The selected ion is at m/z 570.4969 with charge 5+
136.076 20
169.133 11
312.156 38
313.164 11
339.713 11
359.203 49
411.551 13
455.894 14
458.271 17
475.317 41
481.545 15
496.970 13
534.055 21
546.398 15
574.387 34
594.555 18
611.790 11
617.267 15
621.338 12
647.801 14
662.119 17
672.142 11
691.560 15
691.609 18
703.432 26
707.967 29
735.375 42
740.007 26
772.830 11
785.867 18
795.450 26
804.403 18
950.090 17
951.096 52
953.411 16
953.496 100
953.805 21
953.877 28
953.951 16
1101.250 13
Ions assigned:
- imm. Y, 136.076
- int PVD, 312.156
- y3, 359.203
- y4, 458.271
- b2, 475.317
- a3, 546.398
- b3, 574.387
- y5, 621.338
- b4, 703.432
- y6, 735.375
Candidate: [+304.2071]-GLVEPVDVVDNADGTQTVNYVPSR (90%)
Mods: a TMTpro tag on the N-terminus | Precursor error: -3.3 ppm | Intensity explained: 32% | From protein: Filamin-A (FLNA, P21333) | Organism: Homo sapiens | Precursor neutral mass: 2847.448 Da | Order taken from the database: G1-L2, P5-V18, P22-R24

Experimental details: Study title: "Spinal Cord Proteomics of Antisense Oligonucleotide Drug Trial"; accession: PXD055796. Sample from Homo sapiens. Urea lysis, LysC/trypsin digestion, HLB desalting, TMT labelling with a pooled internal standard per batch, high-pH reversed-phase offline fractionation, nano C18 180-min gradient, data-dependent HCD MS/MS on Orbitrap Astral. Recorded for this sample: run type: fraction series; material: spinal cord tissue; extract: high-pH reversed-phase peptide fraction; fraction: 54. Protease: trypsin. Fragmentation by HCD; spectra measured on Orbitrap Astral.